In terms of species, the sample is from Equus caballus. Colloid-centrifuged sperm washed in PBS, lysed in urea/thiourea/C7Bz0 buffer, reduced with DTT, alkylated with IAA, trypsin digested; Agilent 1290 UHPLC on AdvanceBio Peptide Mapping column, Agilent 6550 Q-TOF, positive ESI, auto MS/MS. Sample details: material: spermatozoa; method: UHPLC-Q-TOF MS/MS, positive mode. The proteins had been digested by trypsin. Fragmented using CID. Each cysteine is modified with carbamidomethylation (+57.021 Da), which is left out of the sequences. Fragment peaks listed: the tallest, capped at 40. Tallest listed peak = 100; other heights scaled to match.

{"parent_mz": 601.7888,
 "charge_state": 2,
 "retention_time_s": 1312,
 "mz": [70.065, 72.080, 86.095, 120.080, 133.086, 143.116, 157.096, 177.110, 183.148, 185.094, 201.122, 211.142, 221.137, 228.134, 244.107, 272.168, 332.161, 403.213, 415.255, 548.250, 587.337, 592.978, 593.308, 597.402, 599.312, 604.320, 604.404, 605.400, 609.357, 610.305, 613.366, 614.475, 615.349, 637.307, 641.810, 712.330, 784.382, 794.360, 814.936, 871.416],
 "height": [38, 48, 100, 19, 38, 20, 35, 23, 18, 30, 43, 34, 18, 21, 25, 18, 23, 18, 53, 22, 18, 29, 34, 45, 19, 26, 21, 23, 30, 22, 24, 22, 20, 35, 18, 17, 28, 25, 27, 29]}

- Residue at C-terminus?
  Residue: arginine (R).

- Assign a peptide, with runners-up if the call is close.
  SPFSFAYMPR 99%

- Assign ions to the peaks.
  70.065: P immonium
120.080: F immonium
157.096: a2
185.094: b2
272.168: y2
332.161: b3
403.213: y3
548.250: b5-H2O
637.307: b6
784.382: y6
871.416: y7

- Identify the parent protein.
  Transcription factor A, mitochondrial (TFAM, F6YUX4), residues 31 to 40.

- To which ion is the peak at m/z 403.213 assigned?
  The peak at m/z 403.213 comes from y3, that is, the last 3 residues (MPR), charge 1+.

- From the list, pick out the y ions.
  y2, y3, y6 and y7.

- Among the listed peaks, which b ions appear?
  b2, b3 and b6.